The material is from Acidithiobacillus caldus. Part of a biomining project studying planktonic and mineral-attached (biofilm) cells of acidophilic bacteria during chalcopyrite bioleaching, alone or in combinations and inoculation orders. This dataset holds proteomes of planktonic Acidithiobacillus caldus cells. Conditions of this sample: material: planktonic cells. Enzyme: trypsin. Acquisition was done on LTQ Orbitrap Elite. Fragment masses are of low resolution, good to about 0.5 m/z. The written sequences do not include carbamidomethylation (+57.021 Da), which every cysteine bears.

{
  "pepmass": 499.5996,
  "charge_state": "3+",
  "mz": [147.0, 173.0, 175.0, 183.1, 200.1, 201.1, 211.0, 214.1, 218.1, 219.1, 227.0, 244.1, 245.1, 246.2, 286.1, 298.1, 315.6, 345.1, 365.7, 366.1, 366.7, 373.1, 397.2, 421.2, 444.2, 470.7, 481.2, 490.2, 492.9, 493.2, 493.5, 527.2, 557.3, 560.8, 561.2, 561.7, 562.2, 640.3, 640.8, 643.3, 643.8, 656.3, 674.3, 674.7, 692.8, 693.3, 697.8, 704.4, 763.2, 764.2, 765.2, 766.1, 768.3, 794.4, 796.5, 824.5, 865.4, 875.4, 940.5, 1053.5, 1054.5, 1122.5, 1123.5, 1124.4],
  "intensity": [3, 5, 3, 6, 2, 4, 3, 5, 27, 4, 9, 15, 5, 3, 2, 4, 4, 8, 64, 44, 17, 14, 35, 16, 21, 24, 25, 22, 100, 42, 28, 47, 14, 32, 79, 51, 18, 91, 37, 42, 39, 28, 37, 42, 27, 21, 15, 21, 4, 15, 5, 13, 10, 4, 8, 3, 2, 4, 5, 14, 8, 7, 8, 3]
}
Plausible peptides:
1. RGLEAEHFIPEAK - secure
Molecular formula: C67H105N19O20
Monoisotopic mass: 1495.7783 Da
Matched intensity: 30%
Bond coverage: 7 of 12
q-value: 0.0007
Protein match: Uncharacterized protein (BAE27_10640, A0A1E7YSI4)
Residues: 88-100
Order taken from the database: R1-G2, L3-E6, P10-E11
Fragment annotation: y1 147.0, y2-H2O 200.1, y2-NH3 201.1, b2 214.1, y2 218.1, b7++ 397.2, y7++ 421.2, y4 444.2, b8++ 470.7, precursor-H2O+++ 493.5, b5 or b9++ 527.2, y5 557.3, b11++ 640.3, b6 656.3, y6 704.4, y7-NH3 824.5, b8 940.5, b9 1053.5, b9 M+1 1054.5